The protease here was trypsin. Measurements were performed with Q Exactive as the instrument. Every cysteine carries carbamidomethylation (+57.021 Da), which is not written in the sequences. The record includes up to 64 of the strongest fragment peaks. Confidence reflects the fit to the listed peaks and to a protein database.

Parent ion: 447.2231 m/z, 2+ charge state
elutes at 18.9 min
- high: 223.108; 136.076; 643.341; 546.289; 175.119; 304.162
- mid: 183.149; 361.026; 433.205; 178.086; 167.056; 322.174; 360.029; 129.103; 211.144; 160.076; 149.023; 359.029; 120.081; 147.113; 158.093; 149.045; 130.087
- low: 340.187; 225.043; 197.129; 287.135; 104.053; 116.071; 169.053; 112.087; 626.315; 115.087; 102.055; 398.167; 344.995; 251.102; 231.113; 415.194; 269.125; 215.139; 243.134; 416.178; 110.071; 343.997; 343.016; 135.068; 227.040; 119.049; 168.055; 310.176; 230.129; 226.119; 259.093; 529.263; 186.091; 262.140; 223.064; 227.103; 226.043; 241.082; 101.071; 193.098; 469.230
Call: SYPLEER
Assignment confidence: 99%
PTMs: none | Chemical formula: C39H60N10O14 | Precursor mass error: +2.9 ppm | Matched intensity: 67% | Cleavages seen: 5 of 6 | Neutral mass: 892.432 Da
Peak identities:
  175.12 y1
  304.16 y2
  433.21 y3
  546.29 y4
  643.34 y5
  322.17 y5(2+)
  251.10 b2
  158.09 y1-17
  287.14 y2-17
  415.19 y3-18
  416.18 y3-17
  529.26 y4-17
  626.32 y5-17
  223.11 a2
  183.15 PL-28 internal
  211.14 PL internal
  215.14 LE-28 internal
  241.08 EE-18 internal
  243.13 LE internal
  259.09 EE internal
  340.19 PLE internal
  469.23 PLEE internal
  102.06 imm(E)
  112.09 imm(R-17)
  136.08 imm(Y)